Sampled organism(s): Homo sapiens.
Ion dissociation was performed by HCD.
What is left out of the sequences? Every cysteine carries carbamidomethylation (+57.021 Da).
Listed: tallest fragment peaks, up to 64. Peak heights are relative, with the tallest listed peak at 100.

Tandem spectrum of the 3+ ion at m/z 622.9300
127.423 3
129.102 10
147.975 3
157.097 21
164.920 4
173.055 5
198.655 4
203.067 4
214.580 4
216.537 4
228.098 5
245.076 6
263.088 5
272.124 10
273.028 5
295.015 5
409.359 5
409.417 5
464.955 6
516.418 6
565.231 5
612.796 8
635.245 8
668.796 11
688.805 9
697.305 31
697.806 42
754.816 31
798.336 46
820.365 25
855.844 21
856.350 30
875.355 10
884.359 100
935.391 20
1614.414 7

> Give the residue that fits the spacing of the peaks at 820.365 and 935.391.
Observed difference: 115.026. Matching residue: aspartate (D). Residue mass: 115.027.

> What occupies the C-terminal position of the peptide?
Aspartate [D].

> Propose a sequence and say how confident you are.
VGDSDGSSNLDGKKEDED - 99%

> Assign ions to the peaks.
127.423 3 ?
129.102 10 a2
147.975 3 ?
157.097 21 b2
164.920 4 ?
173.055 5 int. GD
198.655 4 ?
203.067 4 int. DS
214.580 4 ?
216.537 4 ?
228.098 5 ?
245.076 6 y2-H2O
263.088 5 y2
272.124 10 b3
273.028 5 ?
295.015 5 ?
409.359 5 ?
409.417 5 ?
464.955 6 ?
516.418 6 ?
565.231 5 ?
612.796 8 ?
635.245 8 y5
668.796 11 y12 2+
688.805 9 ?
697.305 31 y13 2+
697.806 42 y13 2+ isotope
754.816 31 y14 2+
798.336 46 y15 2+
820.365 25 y7
855.844 21 y16 2+
856.350 30 y16 2+ isotope
875.355 10 y17-H2O 2+
884.359 100 y17 2+
935.391 20 y8
1614.414 7 ?

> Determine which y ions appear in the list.
y2, y5, y7, y8, y12, y13, y14, y15, y16 and y17.